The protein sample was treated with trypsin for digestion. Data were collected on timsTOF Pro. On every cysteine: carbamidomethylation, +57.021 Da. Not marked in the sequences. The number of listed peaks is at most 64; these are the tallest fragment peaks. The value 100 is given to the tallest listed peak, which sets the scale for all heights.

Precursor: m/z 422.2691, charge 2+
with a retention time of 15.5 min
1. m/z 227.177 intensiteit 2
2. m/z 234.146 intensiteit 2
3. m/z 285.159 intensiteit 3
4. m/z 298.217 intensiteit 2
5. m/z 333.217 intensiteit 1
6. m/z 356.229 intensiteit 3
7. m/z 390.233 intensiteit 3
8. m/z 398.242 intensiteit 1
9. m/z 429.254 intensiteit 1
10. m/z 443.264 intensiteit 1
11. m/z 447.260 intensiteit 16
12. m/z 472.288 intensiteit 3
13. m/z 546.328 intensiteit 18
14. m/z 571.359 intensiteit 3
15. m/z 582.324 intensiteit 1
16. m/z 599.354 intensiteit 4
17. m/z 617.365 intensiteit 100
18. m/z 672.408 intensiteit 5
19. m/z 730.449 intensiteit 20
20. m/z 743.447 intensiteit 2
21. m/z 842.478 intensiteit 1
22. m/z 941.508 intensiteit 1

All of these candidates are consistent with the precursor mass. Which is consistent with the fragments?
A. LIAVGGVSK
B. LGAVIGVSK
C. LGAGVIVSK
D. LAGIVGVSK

Select A (LIAVGGVSK). In terms of matched b and y ions, the counts are 9 for A, 4 for B, 4 for C and 4 for D.

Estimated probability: 99%
Peaks accounted for: 227.177 b2, 234.146 y2, 285.159 int AVGG, 298.217 b3, 333.217 y3, 390.233 y4, 429.254 y5-H2O, 447.260 y5, 546.328 y6, 599.354 y7-H2O, 617.365 y7, 730.449 y8